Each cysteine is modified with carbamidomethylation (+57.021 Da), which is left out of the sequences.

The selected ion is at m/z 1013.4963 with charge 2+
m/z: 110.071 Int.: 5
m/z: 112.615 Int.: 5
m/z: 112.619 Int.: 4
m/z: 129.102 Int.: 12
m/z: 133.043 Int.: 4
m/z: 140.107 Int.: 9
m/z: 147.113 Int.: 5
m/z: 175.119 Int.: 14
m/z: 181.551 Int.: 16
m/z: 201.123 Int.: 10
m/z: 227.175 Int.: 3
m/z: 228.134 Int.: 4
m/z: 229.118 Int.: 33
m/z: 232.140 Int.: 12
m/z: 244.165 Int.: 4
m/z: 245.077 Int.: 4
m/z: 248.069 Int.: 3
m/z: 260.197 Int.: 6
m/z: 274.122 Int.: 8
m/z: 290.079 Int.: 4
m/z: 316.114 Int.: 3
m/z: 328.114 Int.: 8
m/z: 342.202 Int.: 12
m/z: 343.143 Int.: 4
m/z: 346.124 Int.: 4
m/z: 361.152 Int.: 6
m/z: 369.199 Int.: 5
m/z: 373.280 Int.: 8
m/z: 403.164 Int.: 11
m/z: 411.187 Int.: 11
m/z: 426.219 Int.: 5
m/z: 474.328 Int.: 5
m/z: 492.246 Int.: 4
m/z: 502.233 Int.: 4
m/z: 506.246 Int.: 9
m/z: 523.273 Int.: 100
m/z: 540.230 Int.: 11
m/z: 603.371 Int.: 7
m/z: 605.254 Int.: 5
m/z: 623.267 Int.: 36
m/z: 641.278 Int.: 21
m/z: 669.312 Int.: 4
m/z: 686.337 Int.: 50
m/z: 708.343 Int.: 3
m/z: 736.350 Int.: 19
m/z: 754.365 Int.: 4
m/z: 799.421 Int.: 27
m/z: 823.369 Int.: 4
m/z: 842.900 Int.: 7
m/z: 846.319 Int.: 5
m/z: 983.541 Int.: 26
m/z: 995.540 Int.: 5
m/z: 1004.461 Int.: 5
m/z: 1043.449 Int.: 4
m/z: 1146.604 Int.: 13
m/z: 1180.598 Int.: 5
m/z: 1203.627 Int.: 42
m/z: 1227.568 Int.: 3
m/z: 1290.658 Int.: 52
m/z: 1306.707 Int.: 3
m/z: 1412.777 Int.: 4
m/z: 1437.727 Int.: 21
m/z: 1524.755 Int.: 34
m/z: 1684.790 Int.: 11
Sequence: VELCSFSGYK[Propionyl]IYPGHGR, 90%
PTMs: propionylation on K10
Molecular formula: C92H136N24O26S
Calculated monoisotopic mass: 2024.9778 Da
Intensity explained: 69%
Backbone bonds with an ion: 15 of 16
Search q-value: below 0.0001
Source protein: Large ribosomal subunit protein eL24 (RPL24, P83731)
Location: 3-19
Taxon: Homo sapiens
Neutral mass: 2024.978 Da
Residues the ladder does not order: V1-E2
Peak labels:
m/z: 110.071 Int.: 5 imm(H)
m/z: 112.615 Int.: 5 ?
m/z: 112.619 Int.: 4 ?
m/z: 129.102 Int.: 12 ?
m/z: 133.043 Int.: 4 imm(C(cam))
m/z: 140.107 Int.: 9 ?
m/z: 147.113 Int.: 5 ?
m/z: 175.119 Int.: 14 y1
m/z: 181.551 Int.: 16 ?
m/z: 201.123 Int.: 10 a2
m/z: 227.175 Int.: 3 ?
m/z: 228.134 Int.: 4 ?
m/z: 229.118 Int.: 33 b2
m/z: 232.140 Int.: 12 y2
m/z: 244.165 Int.: 4 ?
m/z: 245.077 Int.: 4 ?
m/z: 248.069 Int.: 3 internal CS
m/z: 260.197 Int.: 6 ?
m/z: 274.122 Int.: 8 internal LC
m/z: 290.079 Int.: 4 ?
m/z: 316.114 Int.: 3 ?
m/z: 328.114 Int.: 8 ?
m/z: 342.202 Int.: 12 b3
m/z: 343.143 Int.: 4 internal LCS-H2O
m/z: 346.124 Int.: 4 ?
m/z: 361.152 Int.: 6 internal LCS
m/z: 369.199 Int.: 5 y3
m/z: 373.280 Int.: 8 ?
m/z: 403.164 Int.: 11 internal ELC
m/z: 411.187 Int.: 11 ?
m/z: 426.219 Int.: 5 y4
m/z: 474.328 Int.: 5 ?
m/z: 492.246 Int.: 4 internal SGYK[Propionyl]
m/z: 502.233 Int.: 4 b4
m/z: 506.246 Int.: 9 y5-NH3
m/z: 523.273 Int.: 100 y5
m/z: 540.230 Int.: 11 ?
m/z: 603.371 Int.: 7 ?
m/z: 605.254 Int.: 5 ?
m/z: 623.267 Int.: 36 ?
m/z: 641.278 Int.: 21 ?
m/z: 669.312 Int.: 4 y6-NH3
m/z: 686.337 Int.: 50 y6
m/z: 708.343 Int.: 3 ?
m/z: 736.350 Int.: 19 ?
m/z: 754.365 Int.: 4 y13-NH3(2+)
m/z: 799.421 Int.: 27 y7
m/z: 823.369 Int.: 4 b7
m/z: 842.900 Int.: 7 y14(2+)
m/z: 846.319 Int.: 5 ?
m/z: 983.541 Int.: 26 y8
m/z: 995.540 Int.: 5 ?
m/z: 1004.461 Int.: 5 ?
m/z: 1043.449 Int.: 4 b9
m/z: 1146.604 Int.: 13 y9
m/z: 1180.598 Int.: 5 ?
m/z: 1203.627 Int.: 42 y10
m/z: 1227.568 Int.: 3 b10
m/z: 1290.658 Int.: 52 y11
m/z: 1306.707 Int.: 3 ?
m/z: 1412.777 Int.: 4 ?
m/z: 1437.727 Int.: 21 y12
m/z: 1524.755 Int.: 34 y13
m/z: 1684.790 Int.: 11 y14

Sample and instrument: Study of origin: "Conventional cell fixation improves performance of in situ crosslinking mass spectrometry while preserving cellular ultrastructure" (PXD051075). Species in the dataset: Escherichia coli and Homo sapiens. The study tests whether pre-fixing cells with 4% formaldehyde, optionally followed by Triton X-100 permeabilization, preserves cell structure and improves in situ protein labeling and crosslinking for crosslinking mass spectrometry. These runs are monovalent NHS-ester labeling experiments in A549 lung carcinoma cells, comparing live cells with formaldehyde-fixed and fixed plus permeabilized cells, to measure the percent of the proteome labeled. Recorded for this sample: strain: A549; material: cells; treatment: 4% formaldehyde fixation; dose: 1 mM labeling reagent; time: 30 min labeling; medium: Ham's F-12K with 10% FBS. Peptides were produced with trypsin as the protease. Spectra were acquired by HCD fragmentation; the instrument was Orbitrap Eclipse.